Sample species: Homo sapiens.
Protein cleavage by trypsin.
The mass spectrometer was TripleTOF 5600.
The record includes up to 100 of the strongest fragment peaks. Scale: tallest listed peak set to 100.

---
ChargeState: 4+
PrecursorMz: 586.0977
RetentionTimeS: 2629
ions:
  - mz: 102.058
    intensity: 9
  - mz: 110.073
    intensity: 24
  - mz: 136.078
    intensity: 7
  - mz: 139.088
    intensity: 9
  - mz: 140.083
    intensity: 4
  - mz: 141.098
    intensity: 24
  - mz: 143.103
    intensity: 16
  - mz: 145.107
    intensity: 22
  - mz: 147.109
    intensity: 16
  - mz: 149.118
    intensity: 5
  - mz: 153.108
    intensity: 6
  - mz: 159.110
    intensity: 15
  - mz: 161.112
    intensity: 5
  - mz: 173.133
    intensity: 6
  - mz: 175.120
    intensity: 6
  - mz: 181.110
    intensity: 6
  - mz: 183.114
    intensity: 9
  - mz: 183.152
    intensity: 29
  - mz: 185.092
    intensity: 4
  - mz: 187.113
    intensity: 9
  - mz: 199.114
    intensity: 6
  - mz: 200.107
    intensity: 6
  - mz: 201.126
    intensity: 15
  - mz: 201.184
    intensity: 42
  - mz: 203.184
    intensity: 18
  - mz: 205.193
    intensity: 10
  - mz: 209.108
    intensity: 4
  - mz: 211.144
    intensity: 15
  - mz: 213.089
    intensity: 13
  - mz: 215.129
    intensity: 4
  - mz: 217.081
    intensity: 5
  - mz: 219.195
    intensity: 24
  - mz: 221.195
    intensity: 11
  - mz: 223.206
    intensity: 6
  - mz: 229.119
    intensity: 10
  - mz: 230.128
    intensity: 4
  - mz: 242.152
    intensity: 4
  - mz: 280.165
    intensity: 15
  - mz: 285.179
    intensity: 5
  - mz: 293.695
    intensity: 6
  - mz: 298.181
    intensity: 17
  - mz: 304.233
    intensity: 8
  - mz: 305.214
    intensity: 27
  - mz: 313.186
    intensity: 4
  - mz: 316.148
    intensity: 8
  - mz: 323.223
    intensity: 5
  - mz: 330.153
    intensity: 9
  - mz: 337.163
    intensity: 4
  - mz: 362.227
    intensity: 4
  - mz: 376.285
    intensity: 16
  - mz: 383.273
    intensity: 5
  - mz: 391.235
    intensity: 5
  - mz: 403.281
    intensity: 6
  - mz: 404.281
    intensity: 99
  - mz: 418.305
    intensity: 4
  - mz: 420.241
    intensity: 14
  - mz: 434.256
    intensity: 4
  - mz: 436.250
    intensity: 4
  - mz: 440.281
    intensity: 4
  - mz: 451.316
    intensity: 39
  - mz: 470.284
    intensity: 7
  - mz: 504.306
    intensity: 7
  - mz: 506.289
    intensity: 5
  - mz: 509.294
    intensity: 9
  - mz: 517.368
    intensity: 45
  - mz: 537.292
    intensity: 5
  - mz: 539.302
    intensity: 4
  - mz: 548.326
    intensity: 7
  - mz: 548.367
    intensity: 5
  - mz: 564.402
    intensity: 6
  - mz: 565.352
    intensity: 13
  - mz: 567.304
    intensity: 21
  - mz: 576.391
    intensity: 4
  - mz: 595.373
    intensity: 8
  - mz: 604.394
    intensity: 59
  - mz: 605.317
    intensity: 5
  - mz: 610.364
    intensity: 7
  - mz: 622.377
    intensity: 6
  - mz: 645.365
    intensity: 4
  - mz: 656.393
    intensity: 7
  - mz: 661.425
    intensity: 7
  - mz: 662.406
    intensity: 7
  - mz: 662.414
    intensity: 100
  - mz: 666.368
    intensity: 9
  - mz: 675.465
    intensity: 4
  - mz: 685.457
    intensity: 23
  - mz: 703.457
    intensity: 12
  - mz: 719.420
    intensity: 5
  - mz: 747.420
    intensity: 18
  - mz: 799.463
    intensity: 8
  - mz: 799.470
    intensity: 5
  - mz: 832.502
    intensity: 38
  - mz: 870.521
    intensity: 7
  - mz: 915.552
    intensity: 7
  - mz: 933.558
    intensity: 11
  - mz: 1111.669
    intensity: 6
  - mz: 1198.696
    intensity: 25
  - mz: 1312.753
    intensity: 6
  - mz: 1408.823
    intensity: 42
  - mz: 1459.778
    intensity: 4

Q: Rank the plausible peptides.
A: {"(itraq8)-VLSVETPLSIQAHPNK(itraq8)": "99%"}

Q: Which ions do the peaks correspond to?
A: 451.316 -> y1; 565.352 -> y2; 662.414 -> y3; 799.470 -> y4; 870.521 -> y5; 1111.669 -> y7; 1198.696 -> y8; 656.393 -> y9 2+; 1408.823 -> y10; 470.284 -> y10 3+; 404.281 -> b1; 517.368 -> b2; 604.394 -> b3; 703.457 -> b4; 832.502 -> b5; 933.558 -> b6; 548.326 -> y2-NH3; 685.457 -> b4-H2O; 915.552 -> b6-H2O; 376.285 -> a1; 576.391 -> a3; 183.114 -> internal-LS-H2O; 201.126 -> internal-LS; 211.144 -> internal-PL; 229.119 -> internal-VE; 242.152 -> internal-IQ; 313.186 -> internal-IQA; 316.148 -> internal-SVE; 337.163 -> internal-QAH; 110.073 -> H immonium; 305.214 -> cleaved tag

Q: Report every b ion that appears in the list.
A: b1, b2, b3, b4, b5 and b6.

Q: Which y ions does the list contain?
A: y1, y2, y3, y4, y5, y7, y8, y9 and y10.